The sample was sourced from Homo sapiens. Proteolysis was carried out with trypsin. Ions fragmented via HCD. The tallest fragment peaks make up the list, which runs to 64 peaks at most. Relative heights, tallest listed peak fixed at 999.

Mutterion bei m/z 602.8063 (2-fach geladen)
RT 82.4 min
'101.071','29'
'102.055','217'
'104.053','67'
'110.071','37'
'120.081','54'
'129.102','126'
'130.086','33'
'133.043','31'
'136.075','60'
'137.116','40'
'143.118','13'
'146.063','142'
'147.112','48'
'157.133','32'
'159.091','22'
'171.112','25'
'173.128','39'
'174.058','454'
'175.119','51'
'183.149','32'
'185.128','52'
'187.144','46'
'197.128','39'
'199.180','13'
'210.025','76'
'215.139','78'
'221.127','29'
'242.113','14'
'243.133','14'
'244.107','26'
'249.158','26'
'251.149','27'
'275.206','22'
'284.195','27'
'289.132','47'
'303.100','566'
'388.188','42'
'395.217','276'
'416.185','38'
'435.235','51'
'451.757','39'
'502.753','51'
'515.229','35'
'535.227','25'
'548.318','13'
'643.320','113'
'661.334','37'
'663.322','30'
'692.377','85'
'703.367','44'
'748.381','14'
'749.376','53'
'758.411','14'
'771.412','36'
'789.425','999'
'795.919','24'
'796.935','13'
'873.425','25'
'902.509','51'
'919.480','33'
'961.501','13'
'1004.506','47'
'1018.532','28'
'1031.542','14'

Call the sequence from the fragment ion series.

Precursor m/z 602.8063, charge 2+, neutral mass 1203.598 Da.

y ladder as read from the C-terminus, with water plus a proton (19.018) as the base:
y1 147.112: +128.094 = K
y2 275.206: +128.094 = K
y3 435.235: +160.029 = C(+57.02)
y4 548.318: +113.083 = L/I
y6 692.377: +144.059 = a gap consistent with G + S
y7 789.425: +97.048 = P
y8 902.509: +113.084 = L/I
y9 1031.542: +129.033 = E
What remains between the final y ion and the whole peptide (MH+)? 173.06 = M with the terminal +42.01

From a start of one proton (1.007), the b ions read from the N-terminal end:
b1 174.058: +173.051 = M with the terminal +42.01
b2 303.100: +129.042 = E
b3 416.185: +113.085 = L/I

From these steps alone: [Acetyl]-MELP[144.059]LC[Carbamidomethyl]KK. Read L as L or I.

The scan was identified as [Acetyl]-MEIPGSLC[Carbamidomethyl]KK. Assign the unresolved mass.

The gap of 144.059 is GS, calculated 144.053.
The whole peptide comes to 1203.599 Da, against 1203.598 measured.

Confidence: confident
Matched peaks: 102.055 (imm. E) | 104.053 (imm. M) | 129.102 (y1-H2O) | 130.086 (y1-NH3) | 133.043 (imm. C(cam)) | 146.063 (a1) | 147.112 (y1) | 174.058 (b1) | 215.139 (EI-CO internal) | 242.113 (PGS internal) | 243.133 (EI internal) | 275.206 (y2) | 289.132 (C[Carbamidomethyl]K internal) | 303.100 (b2) | 388.188 (a3) | 395.217 (y7 2+) | 416.185 (b3) | 435.235 (y3) | 451.757 (y8 2+) | 515.229 (PGSLC[Carbamidomethyl] internal) | 548.318 (y4) | 643.320 (PGSLC[Carbamidomethyl]K internal) | 692.377 (y6) | 771.412 (y7-H2O) | 789.425 (y7) | 902.509 (y8) | 1031.542 (y9)